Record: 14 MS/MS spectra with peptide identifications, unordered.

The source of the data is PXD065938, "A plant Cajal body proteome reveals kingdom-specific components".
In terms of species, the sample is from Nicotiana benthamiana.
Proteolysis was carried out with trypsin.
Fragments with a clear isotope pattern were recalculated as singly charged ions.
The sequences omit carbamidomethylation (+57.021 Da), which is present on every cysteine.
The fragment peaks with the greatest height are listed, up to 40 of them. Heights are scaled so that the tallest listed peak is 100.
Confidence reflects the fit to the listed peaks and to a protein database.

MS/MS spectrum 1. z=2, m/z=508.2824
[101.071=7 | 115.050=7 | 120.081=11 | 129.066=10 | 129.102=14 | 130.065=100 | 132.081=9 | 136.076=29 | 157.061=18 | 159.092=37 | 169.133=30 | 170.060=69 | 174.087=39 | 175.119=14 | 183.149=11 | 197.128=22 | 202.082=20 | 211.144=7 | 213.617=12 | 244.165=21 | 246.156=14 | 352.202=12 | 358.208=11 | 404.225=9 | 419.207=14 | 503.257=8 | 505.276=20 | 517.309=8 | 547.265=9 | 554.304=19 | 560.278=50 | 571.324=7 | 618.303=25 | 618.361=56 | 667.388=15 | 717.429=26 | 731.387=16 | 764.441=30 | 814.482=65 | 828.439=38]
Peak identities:
244.165,y2 +PK
358.208,y3 +N
505.276,y4 +F
618.361,y5 +L
717.429,y6 +V
814.482,y7 +P
202.082,b2 +NS
129.102,y1-H2O
174.087,a2
571.324,internal PVLFN
120.081,imm(F)
Likeliest peptide: NSPVLFNPK
Match confidence: 99%

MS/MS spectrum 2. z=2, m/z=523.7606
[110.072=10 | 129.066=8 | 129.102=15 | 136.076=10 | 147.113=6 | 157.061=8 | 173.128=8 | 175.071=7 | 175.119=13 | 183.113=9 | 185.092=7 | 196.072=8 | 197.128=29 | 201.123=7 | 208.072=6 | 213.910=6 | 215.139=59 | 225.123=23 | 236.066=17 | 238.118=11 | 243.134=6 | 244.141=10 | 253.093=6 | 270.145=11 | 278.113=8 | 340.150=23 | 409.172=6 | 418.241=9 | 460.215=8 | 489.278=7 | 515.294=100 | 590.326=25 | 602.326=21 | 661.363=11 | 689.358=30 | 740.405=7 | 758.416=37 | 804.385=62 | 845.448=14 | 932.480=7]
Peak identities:
175.119,y1 +R
418.241,y4 +GSV
515.294,y5 +P
602.326,y6 +S
689.358,y7 +S
804.385,y8 +D
243.134,b2 +EI
225.123,b2-H2O
340.150,b3-H2O
215.139,a2
157.061,internal SS-H2O
175.071,internal SS
185.092,internal SP
Likeliest peptide: EIDSSPGSVR
Match confidence: 99%

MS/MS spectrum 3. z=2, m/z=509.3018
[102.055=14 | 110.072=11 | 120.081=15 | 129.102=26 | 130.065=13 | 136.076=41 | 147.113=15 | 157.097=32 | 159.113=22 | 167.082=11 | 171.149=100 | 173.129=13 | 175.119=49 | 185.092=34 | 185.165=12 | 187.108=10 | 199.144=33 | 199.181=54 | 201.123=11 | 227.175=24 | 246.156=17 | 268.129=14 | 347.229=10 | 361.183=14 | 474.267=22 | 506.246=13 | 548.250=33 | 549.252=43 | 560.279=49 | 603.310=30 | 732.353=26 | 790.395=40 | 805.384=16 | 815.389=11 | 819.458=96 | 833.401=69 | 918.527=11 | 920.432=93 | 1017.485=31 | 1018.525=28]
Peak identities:
147.113,y1 +K
347.229,y3 +LS
819.458,y8
918.527,y9 +V
199.144,b2 +VV
129.102,y1-H2O
171.149,a2
Likeliest peptide: VVSANTVLSK
Match confidence: 90%

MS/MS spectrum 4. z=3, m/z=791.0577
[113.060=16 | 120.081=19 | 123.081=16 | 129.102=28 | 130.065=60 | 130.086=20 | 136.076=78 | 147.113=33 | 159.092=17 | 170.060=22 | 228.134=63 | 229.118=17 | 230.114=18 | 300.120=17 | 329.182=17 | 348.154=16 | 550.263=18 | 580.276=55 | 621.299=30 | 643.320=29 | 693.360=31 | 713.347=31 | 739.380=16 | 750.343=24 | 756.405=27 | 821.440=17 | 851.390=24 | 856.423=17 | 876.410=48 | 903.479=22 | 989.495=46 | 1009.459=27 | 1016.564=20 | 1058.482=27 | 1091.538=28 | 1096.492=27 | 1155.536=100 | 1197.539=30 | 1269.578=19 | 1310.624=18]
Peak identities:
147.113,y1 +K
580.276,y5
693.360,y6 +I
856.423,y7 +Y
1058.482,y9 +SD
1155.536,y10 +P
1269.578,y11 +N
713.347,b7
876.410,b8 +Y
989.495,b9 +L
129.102,y1-H2O
130.086,y1-NH3
1091.538,y10-CH4SO
228.134,internal IN
229.118,internal EV
300.120,internal PSD
136.076,imm(Y)
Likeliest peptide: TPTEVNAYLINPSDYISAM[+15.9949]QK
Match confidence: 99%

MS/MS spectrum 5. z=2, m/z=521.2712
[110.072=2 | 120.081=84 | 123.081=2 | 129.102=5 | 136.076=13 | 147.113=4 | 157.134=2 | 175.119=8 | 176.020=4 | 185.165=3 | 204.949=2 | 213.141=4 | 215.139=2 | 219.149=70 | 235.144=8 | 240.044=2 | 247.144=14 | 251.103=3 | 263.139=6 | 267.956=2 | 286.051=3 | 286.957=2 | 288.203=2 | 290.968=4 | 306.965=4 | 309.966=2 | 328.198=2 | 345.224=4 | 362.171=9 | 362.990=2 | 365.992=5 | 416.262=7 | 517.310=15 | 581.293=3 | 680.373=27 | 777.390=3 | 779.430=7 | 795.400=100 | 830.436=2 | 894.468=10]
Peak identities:
175.119,y1 +R
288.203,y2 +I
345.224,y3 +G
416.262,y4 +A
517.310,y5 +T
680.373,y6 +Y
795.400,y7 +D
894.468,y8 +V
247.144,b2 +FV
362.171,b3 +D
328.198,y3-NH3
777.390,y7-H2O
219.149,a2
120.081,imm(F)
136.076,imm(Y)
Likeliest peptide: FVDYTAGIR
Match confidence: 99%

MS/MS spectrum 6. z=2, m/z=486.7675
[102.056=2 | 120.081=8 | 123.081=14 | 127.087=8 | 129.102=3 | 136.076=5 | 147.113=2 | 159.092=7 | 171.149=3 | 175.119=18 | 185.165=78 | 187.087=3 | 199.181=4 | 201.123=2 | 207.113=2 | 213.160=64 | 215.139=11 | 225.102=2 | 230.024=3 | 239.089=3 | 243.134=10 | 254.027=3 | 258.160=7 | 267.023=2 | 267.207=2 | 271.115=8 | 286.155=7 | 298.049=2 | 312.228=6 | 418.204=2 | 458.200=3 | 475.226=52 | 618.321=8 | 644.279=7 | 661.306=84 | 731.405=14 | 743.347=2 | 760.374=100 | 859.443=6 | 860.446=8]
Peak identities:
175.119,y1 +R
418.204,y3 +QD
475.226,y4 +G
661.306,y5 +W
760.374,y6 +V
859.443,y7 +V
213.160,b2 +LV
312.228,b3 +V
458.200,y4-NH3
644.279,y5-NH3
743.347,y6-NH3
185.165,a2
258.160,internal VW-CO
286.155,internal VW
159.092,imm(W)
Likeliest peptide: LVVWGQDR
Match confidence: 99%

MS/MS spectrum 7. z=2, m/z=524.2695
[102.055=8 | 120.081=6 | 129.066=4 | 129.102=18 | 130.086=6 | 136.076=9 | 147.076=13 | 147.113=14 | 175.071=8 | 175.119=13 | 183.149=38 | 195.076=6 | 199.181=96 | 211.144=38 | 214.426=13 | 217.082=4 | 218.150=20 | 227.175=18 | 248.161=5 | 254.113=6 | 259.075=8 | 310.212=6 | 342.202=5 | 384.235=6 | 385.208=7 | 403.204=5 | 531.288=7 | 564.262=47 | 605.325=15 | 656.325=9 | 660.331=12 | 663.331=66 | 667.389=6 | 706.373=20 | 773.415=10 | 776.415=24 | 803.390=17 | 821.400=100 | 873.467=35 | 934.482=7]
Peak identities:
147.113,y1 +K
218.150,y2 +A
564.262,y6
663.331,y7 +V
776.415,y8 +L
873.467,y9 +P
175.071,b2 +SS
385.208,b4 +PL
129.102,y1-H2O
130.086,y1-NH3
254.113,b3-H2O
147.076,a2
310.212,internal PLV
Likeliest peptide: SSPLVGSSDAK
Match confidence: 99%

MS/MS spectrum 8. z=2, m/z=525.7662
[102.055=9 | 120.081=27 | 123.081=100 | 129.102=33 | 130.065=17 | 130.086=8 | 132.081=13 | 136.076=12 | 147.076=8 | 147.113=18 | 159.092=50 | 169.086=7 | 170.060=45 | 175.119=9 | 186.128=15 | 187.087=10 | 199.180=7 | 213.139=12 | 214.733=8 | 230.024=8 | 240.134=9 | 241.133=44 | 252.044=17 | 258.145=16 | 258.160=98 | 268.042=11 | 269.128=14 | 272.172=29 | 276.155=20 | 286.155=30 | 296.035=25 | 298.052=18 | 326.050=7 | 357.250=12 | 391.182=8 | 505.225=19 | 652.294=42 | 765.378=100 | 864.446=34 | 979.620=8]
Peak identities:
147.113,y1 +K
276.155,y2 +E
391.182,y3 +D
505.225,y4 +N
652.294,y5 +F
765.378,y6 +I
864.446,y7 +V
286.155,b2 +WV
129.102,y1-H2O
130.086,y1-NH3
258.145,y2-H2O
258.160,a2
102.055,imm(E)
120.081,imm(F)
159.092,imm(W)
Likeliest peptide: WVIFNDEK
Match confidence: 99%

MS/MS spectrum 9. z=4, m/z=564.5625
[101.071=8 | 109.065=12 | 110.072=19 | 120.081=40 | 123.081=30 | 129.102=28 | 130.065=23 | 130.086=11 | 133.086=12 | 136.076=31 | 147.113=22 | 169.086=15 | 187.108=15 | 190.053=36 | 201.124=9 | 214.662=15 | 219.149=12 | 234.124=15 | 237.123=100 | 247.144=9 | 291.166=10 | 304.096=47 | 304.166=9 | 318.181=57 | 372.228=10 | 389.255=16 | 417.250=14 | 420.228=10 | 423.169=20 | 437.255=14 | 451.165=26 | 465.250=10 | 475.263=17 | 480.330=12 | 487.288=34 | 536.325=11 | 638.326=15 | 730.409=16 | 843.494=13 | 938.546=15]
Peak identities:
147.113,y1 +K
291.166,y3 +SG
487.288,y5 +PV
730.409,y7 +KD
843.494,y8 +I
938.546,y18²⁺
129.102,y1-H2O
130.086,y1-NH3
187.108,y2-NH3
372.228,y4-H2O
237.123,a2
110.072,imm(H)
136.076,imm(Y)
Likeliest peptide: TYDLIHVGAIESLIKDPVSGK
Match confidence: 90%

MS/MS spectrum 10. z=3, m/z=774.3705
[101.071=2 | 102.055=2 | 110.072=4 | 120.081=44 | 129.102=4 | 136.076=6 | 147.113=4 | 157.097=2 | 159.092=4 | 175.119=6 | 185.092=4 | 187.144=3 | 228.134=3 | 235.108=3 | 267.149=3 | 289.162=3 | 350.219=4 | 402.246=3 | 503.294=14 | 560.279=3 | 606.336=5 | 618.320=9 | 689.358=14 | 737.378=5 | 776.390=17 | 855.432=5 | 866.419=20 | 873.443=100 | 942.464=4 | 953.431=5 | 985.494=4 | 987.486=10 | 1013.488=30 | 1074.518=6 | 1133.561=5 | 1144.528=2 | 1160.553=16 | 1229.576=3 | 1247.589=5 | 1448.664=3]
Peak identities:
175.119,y1 +R
289.162,y2 +N
402.246,y3 +L
503.294,y4 +T
618.320,y5 +D
689.358,y6 +A
776.390,y7 +S
873.443,y8 +P
987.486,y9 +N
1074.518,y10 +S
350.219,b3 +VLH
606.336,b5 +QQ
737.378,b6 +M
866.419,b7 +E
1013.488,b8 +F
1160.553,b9 +F
1247.589,b10 +S
1448.664,b12 +SN
855.432,y8-H2O
1144.528,y11-NH3
1229.576,b10-H2O
985.494,a8
157.097,internal PS-CO
185.092,internal PS
228.134,internal LN
235.108,internal FS
101.071,imm(Q)
102.055,imm(E)
110.072,imm(H)
120.081,imm(F)
Likeliest peptide: VLHQQMEFFSSNPSADTLNR
Match confidence: 99%

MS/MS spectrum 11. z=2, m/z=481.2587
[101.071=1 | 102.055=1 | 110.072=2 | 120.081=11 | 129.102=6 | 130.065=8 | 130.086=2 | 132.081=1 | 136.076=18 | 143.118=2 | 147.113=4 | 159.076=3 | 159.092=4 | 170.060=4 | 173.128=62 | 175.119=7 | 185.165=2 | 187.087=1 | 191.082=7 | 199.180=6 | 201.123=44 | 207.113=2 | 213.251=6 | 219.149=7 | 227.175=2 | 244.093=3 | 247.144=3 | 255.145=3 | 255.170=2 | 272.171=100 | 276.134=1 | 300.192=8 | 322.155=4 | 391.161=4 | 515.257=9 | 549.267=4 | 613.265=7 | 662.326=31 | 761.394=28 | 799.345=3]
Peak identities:
175.119,y1 +R
272.171,y2 +P
515.257,y4 +QD
662.326,y5 +F
761.394,y6 +V
201.123,b2 +SL
300.192,b3 +V
255.145,y2-NH3
173.128,a2
219.149,internal VF-CO
244.093,internal QD
247.144,internal VF
276.134,internal FQ
391.161,internal FQD
101.071,imm(Q)
120.081,imm(F)
Likeliest peptide: SLVFQDPR
Match confidence: 95%

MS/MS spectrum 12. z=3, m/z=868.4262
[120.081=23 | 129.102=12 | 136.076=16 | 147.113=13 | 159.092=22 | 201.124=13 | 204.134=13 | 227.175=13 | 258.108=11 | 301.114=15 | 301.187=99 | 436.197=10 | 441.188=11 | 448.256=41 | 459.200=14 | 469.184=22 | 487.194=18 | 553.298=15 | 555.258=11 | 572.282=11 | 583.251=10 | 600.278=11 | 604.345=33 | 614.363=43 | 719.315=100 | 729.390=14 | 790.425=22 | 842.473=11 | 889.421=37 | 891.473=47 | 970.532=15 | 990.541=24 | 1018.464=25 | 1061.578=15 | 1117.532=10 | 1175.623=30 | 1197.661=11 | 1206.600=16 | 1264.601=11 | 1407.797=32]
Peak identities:
147.113,y1 +K
204.134,y2 +G
301.187,y3 +P
448.256,y4 +F
604.345,y6 +GV
790.425,y7 +W
891.473,y8 +T
990.541,y9 +V
1061.578,y10 +A
1175.623,y11 +N
301.114,b3 +EGN
487.194,b4 +W
600.278,b5 +I
129.102,y1-H2O
469.184,b4-H2O
583.251,b5-NH3
459.200,a4
572.282,a5
201.124,internal IS
120.081,imm(F)
159.092,imm(W)
Likeliest peptide: EGNWISNANQTNVNAVTWGVFPGK
Match confidence: 99%

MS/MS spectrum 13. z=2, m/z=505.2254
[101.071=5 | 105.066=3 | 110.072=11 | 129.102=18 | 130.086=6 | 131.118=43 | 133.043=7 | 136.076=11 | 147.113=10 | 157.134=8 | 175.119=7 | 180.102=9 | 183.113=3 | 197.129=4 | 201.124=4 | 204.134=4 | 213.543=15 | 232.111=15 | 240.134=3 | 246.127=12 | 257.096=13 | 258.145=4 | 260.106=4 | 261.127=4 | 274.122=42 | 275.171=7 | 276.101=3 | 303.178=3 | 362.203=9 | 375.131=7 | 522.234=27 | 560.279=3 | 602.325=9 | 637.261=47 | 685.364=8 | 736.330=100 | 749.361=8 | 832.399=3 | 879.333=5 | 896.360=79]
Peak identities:
147.113,y1 +K
275.171,y2 +Q
362.203,y3 +S
522.234,y4 +C
637.261,y5 +D
736.330,y6 +V
896.360,y7 +C
274.122,b2 +IC
129.102,y1-H2O
130.086,y1-NH3
258.145,y2-NH3
879.333,y7-NH3
246.127,a2
232.111,internal CV-CO
260.106,internal CV
375.131,internal CVD
101.071,imm(Q)
133.043,imm(C(cam))
Likeliest peptide: ICVDCSQK
Match confidence: 99%

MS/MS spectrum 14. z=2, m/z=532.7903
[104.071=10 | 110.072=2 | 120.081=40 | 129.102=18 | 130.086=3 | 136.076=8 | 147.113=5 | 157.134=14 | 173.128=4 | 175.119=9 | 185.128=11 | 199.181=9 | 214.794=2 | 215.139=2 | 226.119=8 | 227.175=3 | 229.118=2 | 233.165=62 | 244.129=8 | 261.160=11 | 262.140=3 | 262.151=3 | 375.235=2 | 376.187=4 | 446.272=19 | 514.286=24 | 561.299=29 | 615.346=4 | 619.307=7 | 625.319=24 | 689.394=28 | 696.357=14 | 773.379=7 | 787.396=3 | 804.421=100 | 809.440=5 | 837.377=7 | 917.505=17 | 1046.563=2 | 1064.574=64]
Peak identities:
175.119,y1 +R
262.151,y2 +S
375.235,y3 +L
446.272,y4 +A
561.299,y5 +D
689.394,y6 +K
804.421,y7 +D
917.505,y8 +I
261.160,b2 +FI
376.187,b3 +D
619.307,b5 +KD
787.396,y7-NH3
244.129,b4-NH3²⁺
233.165,a2
1064.574,precursor
157.134,internal AL-CO
185.128,internal AL
229.118,internal ID
120.081,imm(F)
Likeliest peptide: FIDKDALSR
Match confidence: 99%